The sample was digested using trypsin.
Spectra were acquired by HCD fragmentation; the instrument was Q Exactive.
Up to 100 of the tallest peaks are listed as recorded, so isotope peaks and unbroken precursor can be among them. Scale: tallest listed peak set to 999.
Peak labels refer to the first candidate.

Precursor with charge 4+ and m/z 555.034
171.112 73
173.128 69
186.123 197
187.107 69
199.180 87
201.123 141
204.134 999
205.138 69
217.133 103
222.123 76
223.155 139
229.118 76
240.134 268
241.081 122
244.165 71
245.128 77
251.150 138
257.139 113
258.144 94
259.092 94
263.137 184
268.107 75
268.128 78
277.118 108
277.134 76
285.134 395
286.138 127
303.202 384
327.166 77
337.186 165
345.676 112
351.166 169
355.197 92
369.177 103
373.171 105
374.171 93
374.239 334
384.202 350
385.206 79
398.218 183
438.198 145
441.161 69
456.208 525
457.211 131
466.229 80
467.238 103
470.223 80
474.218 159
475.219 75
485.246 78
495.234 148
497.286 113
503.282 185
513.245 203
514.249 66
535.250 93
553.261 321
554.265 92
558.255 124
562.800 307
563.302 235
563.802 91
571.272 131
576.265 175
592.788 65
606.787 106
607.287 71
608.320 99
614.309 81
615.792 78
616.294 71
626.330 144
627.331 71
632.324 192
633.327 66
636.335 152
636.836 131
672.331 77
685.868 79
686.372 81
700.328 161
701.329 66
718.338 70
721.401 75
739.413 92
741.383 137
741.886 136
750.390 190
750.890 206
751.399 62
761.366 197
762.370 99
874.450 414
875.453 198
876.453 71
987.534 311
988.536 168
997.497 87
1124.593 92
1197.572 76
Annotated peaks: 204.13 y2; 303.20 y3; 374.24 y4; 503.28 y5; 632.32 y6; 761.37 y7; 874.45 y8; 987.53 y9; 1124.59 y10; 562.80 y10 2+; 636.34 y11 2+; 685.87 y12 2+; 750.39 y13 2+; 474.22 b4; 571.27 b5; 718.34 b6; 615.79 b10 2+; 672.33 b11 2+; 186.12 y2-H2O; 187.11 y2-NH3; 614.31 y6-H2O; 741.38 y13-H2O 2+; 240.13 b2-H2O; 369.18 b3-H2O; 456.21 b4-H2O; 553.26 b5-H2O; 277.13 b5-H2O 2+; 700.33 b6-H2O; 606.79 b10-H2O 2+; 171.11 internal AV; 201.12 internal EV-CO; 217.13 internal PF-CO; 223.16 internal HI-CO; 229.12 internal EV; 241.08 internal EE-H2O; 245.13 internal PF; 251.15 internal HI; 257.14 internal FH-CO; 258.14 internal KE; 259.09 internal EE; 277.12 internal FE; 285.13 internal FH; 374.17 internal PFE; 384.20 internal VFH; 398.22 internal FHI; 497.29 internal VFHI; 513.25 internal EVFH; 205.14 y2 M+1; 286.14 internal FH M+1; 385.21 internal VFH M+1; 457.21 b4-H2O M+1; 475.22 b4 M+1; 514.25 internal EVFH M+1; 554.27 b5-H2O M+1; 563.30 y10 2+ M+1; 563.80 y10 2+ M+2; 607.29 b10-H2O 2+ M+1; 616.29 b10 2+ M+1; 633.33 y6 M+1; 636.84 y11 2+ M+1; 686.37 y12 2+ M+1; 701.33 b6-H2O M+1; 741.89 y13-H2O 2+ M+1; 750.89 y13 2+ M+1; 762.37 y7 M+1; 875.45 y8 M+1; 876.45 y8 M+2; 988.54 y9 M+1
Top hit: EKESPFEVFHIIEEEAVGK, firm
Modifications: none; Elemental formula: C101H153N23O33; Backbone bonds with an ion: 14 of 18; Protein's organism: Acetivibrio thermocellus; Order not fixed by the main ion series: E1-S4, G18-K19